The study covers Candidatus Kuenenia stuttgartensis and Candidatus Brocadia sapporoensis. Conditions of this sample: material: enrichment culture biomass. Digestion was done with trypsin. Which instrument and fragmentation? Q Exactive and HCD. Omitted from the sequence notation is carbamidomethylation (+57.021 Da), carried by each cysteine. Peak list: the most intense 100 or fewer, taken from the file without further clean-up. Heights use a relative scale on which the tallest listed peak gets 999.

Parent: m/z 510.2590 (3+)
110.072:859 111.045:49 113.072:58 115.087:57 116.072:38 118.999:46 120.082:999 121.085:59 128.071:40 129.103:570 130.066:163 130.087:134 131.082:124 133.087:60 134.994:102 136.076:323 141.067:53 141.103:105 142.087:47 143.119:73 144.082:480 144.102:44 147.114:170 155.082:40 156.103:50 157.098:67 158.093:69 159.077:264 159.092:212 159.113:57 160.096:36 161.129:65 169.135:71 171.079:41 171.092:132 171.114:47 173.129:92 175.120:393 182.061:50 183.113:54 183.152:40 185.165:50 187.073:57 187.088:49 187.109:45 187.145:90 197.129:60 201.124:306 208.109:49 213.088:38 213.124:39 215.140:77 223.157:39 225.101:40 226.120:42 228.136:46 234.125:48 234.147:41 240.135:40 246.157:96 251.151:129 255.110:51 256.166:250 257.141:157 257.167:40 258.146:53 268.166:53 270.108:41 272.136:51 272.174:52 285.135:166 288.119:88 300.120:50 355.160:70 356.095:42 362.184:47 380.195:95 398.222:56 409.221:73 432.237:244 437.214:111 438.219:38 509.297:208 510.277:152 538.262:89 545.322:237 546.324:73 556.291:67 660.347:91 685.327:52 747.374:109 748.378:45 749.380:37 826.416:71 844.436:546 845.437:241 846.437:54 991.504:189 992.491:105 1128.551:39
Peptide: TGEIHFPSDLWAR
Confidence in the match: 0.99
Formula: C70H101N19O20
Theoretical neutral mass: 1527.7470 Da
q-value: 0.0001
Source protein: Putative glucosylglycerate synthase (KsCSTR_46950, Q1PW44)
Taxon: Kuenenia stuttgartiensis
Measured neutral mass: 1527.755 Da
Ions assigned:
m/z 175.120: y1
m/z 246.157: y2
m/z 432.237: y3
m/z 545.322: y4
m/z 660.347: y5
m/z 747.374: y6
m/z 844.436: y7
m/z 991.504: y8
m/z 1128.551: y9
m/z 159.077: b2
m/z 288.119: b3
m/z 538.262: b5
m/z 685.327: b6
m/z 158.093: y1-NH3
m/z 208.109: y3-NH3++
m/z 826.416: y7-H2O
m/z 141.067: b2-H2O
m/z 270.108: b3-H2O
m/z 131.082: a2
m/z 187.073: int. GE
m/z 223.157: int. IH-CO
m/z 251.151: int. IH
m/z 257.141: int. HF-CO
m/z 285.135: int. HF
m/z 300.120: int. PSD
m/z 362.184: int. EIH-H2O
m/z 380.195: int. EIH
m/z 398.222: int. IHF
m/z 437.214: int. GEIH
m/z 110.072: Imm-H
m/z 120.082: Imm-F
m/z 159.092: Imm-W
m/z 121.085: Imm-F isotope
m/z 160.096: Imm-W isotope
m/z 258.146: int. HF-CO isotope
m/z 438.219: int. GEIH isotope
m/z 546.324: y4 isotope
m/z 748.378: y6 isotope
m/z 749.380: y6 2nd isotope
m/z 845.437: y7 isotope
m/z 846.437: y7 2nd isotope